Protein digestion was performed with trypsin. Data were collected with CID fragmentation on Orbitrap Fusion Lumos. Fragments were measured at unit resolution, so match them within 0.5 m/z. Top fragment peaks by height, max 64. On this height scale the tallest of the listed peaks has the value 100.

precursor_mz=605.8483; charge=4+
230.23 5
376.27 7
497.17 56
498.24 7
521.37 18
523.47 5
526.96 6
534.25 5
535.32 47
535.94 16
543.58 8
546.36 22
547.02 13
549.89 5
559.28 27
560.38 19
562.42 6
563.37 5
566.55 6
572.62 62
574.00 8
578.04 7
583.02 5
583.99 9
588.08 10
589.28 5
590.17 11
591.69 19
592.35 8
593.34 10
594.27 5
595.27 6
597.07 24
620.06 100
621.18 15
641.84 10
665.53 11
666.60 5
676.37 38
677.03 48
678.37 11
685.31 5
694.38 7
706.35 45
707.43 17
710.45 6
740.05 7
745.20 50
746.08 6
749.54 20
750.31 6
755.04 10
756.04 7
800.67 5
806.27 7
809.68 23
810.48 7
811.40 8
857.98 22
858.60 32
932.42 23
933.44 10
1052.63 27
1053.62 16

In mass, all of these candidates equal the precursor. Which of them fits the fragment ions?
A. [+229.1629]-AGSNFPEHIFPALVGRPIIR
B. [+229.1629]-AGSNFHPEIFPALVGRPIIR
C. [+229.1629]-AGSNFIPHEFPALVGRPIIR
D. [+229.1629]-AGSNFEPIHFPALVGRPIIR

The answer is A, [+229.1629]-AGSNFPEHIFPALVGRPIIR.

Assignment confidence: very strong
Labelled peaks:
497.17: y13(3+)
535.32: b8(2+)
546.36: y10(2+)
559.28: b4
572.62: y15(3+)
591.69: b9(2+)
620.06: y11(2+)
641.84: b16(3+)
665.53: b10(2+)
676.37: y12(2+)
678.37: a5
694.38: y6-NH3
706.35: b5
707.43: b5 13C
745.20: y13(2+)
749.54: b12(2+) or b19(3+)
809.68: y14(2+)
857.98: y15(2+)
932.42: b7
933.44: b7 13C